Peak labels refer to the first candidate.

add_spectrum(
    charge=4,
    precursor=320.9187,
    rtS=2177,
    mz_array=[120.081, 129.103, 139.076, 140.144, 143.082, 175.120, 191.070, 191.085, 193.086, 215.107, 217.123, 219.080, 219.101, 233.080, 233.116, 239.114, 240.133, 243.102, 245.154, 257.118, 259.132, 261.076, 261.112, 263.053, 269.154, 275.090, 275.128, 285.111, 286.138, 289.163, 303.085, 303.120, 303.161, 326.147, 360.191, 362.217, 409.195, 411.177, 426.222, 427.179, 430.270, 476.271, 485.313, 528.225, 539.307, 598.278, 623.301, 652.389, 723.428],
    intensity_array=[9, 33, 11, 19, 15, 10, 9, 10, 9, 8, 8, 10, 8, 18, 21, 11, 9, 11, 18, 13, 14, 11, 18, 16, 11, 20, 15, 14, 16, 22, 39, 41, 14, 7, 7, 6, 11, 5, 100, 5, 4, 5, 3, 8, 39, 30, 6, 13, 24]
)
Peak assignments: y1 +R 175.120; y2 +N 289.163; y3 +H 426.222; y4 +I 539.307; y5 +L 652.389; y6 +A 723.428; y6++ 362.217; y9+++ +HSM 360.191; y3-NH3 409.195; int THS 326.147; int HSMA 427.179
Match: TTHSMALIHNR, probability 0.99
Elemental formula: C53H89N19O16S | Calculated mass: 1279.6455 Da | Share of listed intensity explained: 31% | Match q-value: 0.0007 | Protein: DNA replication licensing factor MCM4 (MCM4, P33991) | Residues: 333-343 | Protein's organism: Homo sapiens | Order not shown by the fragments: H3-M5

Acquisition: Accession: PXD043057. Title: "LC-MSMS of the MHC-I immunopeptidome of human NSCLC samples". Organism of origin: Homo sapiens. Sample details: material: lung tumor tissue; clinical group: non-small cell lung carcinoma; extract: MHC class I immunoprecipitation (W6/32), eluted peptides. The experiment did not involve protease digestion of the sample. The instrument used was orbitrap.